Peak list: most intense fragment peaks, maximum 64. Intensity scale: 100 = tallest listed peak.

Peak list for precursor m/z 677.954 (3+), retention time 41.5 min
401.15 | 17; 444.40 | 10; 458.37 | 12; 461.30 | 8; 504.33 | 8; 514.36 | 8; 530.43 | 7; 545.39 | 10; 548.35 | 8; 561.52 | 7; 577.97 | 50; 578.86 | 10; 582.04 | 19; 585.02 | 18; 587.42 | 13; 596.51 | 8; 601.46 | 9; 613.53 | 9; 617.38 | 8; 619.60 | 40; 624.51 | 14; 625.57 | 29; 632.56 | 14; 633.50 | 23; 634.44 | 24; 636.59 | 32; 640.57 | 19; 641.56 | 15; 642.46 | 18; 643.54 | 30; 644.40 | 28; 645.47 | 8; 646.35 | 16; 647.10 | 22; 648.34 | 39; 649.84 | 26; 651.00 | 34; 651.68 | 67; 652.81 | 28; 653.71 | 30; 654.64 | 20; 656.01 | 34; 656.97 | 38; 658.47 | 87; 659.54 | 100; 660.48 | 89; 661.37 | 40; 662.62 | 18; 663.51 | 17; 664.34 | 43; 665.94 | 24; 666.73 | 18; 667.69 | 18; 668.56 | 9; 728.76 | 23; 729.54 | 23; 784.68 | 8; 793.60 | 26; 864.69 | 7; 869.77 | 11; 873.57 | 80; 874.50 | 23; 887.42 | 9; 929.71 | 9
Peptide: TGQC[Carbamidomethyl]EC[Propionamide]QPGITGQHC[Carbamidomethyl]ER [0.70]
Measured neutral mass: 2030.840 Da
Annotation:
548.35 a5
577.97 y10++
643.54 b12-H2O++
728.76 y12++
793.60 y13++
873.57 y14++
887.42 y7
929.71 b16++

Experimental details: This one is from Homo sapiens. Sample details: material: carotid atherosclerotic plaque tissue; clinical group: carotid atherosclerosis; method: SDS-PAGE in-gel tryptic digest, label-free LC-MS/MS; fraction: gel band 1. Proteins were proteolysed with trypsin. Fragmentation mode: CID. Expect fragment mass errors of up to 0.5 m/z.